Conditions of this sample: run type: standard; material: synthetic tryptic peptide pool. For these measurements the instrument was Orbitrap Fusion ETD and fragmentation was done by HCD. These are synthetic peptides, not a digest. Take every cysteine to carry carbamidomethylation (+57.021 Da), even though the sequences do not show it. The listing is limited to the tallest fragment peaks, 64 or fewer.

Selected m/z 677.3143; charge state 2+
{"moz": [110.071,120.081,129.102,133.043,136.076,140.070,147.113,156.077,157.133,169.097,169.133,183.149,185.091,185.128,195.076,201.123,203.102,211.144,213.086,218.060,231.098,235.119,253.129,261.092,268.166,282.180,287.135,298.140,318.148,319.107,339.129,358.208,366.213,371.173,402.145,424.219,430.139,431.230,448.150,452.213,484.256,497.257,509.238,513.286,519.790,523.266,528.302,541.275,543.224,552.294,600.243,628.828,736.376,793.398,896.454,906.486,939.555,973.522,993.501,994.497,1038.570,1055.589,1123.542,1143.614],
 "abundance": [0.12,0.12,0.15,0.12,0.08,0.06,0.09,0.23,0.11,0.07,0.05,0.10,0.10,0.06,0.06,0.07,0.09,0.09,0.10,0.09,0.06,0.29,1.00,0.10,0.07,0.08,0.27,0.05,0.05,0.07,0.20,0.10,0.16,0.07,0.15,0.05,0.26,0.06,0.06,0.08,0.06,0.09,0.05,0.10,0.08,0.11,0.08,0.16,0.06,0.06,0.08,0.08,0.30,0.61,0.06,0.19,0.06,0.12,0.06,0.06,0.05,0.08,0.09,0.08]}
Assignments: 110.071 [imm(H)] | 133.043 [imm(C(cam))] | 156.077 [y1] | 183.149 [internal-LP-CO] | 185.091 [internal-PS] | 203.102 [a2] | 211.144 [internal-LP] | 213.086 [b2-H2O] | 218.060 [internal-GC] | 231.098 [b2] | 235.119 [y2-H2O] | 253.129 [y2] | 268.166 [internal-LGP] | 319.107 [internal-TGC] | 366.213 [y3] | 371.173 [internal-PSW] | 430.139 [b4-H2O] | 448.150 [b4] | 484.256 [internal-PSWL] | 543.224 [b5-H2O] | 552.294 [y4] | 600.243 [b6-H2O] | 736.376 [y6] | 793.398 [y7] | 906.486 [y8] | 1123.542 [y10]
Ranking: {"ETGCLGPSWLPH": 0.99}
Modifications: only the fixed ones
Elemental formula: C60H88N16O18S
Calculated monoisotopic mass: 1352.6183 Da
Precursor error: -3.2 ppm
Share of listed intensity explained: 57%
Bonds covered: 8 of 11
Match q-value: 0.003
Order taken from the database: E1-T2, G3-C4, P7-S8